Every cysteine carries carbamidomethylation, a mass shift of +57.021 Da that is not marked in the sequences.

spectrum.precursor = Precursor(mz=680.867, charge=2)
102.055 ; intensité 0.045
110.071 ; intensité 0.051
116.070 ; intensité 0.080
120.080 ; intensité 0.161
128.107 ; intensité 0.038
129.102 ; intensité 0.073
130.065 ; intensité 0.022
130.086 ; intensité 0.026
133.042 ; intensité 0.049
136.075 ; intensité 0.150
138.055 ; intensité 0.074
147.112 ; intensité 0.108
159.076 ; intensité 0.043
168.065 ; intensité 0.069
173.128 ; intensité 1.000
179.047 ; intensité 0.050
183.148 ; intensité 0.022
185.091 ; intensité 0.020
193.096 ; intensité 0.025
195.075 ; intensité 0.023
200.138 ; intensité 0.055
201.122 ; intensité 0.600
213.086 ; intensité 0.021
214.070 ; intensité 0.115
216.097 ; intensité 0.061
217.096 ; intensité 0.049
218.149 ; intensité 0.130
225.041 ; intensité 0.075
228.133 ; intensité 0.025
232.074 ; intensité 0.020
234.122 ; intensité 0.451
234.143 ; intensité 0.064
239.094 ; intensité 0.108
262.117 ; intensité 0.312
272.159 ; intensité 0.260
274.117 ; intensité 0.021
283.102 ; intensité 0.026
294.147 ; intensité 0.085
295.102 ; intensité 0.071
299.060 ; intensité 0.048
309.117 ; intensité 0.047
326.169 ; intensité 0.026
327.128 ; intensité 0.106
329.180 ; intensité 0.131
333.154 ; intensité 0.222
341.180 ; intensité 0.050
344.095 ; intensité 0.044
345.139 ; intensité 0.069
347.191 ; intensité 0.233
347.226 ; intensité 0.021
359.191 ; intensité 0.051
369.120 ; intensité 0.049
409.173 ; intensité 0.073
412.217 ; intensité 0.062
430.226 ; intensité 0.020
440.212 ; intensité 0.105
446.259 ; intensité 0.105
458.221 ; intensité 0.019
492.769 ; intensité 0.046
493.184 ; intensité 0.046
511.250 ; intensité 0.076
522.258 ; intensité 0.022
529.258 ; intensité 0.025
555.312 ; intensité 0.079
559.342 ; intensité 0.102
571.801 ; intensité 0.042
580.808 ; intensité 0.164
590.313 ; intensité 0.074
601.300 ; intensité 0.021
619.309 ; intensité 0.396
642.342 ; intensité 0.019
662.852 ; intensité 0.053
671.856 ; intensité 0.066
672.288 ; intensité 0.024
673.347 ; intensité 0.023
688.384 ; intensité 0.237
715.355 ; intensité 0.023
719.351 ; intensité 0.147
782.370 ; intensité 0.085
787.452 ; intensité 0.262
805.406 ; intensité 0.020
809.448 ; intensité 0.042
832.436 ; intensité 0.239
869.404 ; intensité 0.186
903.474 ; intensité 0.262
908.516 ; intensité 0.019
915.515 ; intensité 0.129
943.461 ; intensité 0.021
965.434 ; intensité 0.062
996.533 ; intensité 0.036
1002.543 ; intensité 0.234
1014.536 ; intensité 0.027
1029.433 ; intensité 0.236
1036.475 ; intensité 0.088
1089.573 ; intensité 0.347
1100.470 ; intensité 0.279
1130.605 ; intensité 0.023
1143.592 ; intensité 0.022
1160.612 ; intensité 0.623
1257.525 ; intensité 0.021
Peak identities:
ion	m/z
y1 +K	147.112
y2 +A	218.149
y3 +E	347.191
y4 +V	446.259
y5 +L	559.342
y6 +E	688.384
y7 +V	787.452
y8 +Q	915.515
y9 +S	1002.543
y10 +S	1089.573
y11 +A	1160.612
y11^2	580.808
b2 +SI	201.122
b3 +A	272.159
b4 +S	359.191
b7 +SQV	673.347
b10 +ELV	1014.536
b11 +E	1143.592
y1-H2O	129.102
y1-NH3	130.086
y2-H2O	200.138
y3-H2O	329.180
y9-H2O^2	492.769
y11-H2O^2	571.801
b4-H2O	341.180
b10-H2O	996.533
a2	173.128
prec-H2O^2	671.856
internal-AS	159.076
internal-SQ	216.097
internal-QV	228.133
Imm-E	102.055
Hits:
1) SIASSQVELVEAK, probability 99%
PTMs: none
Molecular formula: C58H101N15O22
Explained intensity: 48%
Bonds covered: 11 of 12
Protein match: Cholesteryl ester transfer protein (CETP, P11597)
Position in protein: 85-97
Precursor neutral mass: 1359.719 Da
Order not fixed by the main ion series: S1-I2

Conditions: The sample was obtained from Homo sapiens. Experimental condition: material: urine. The fragmentation method was HCD.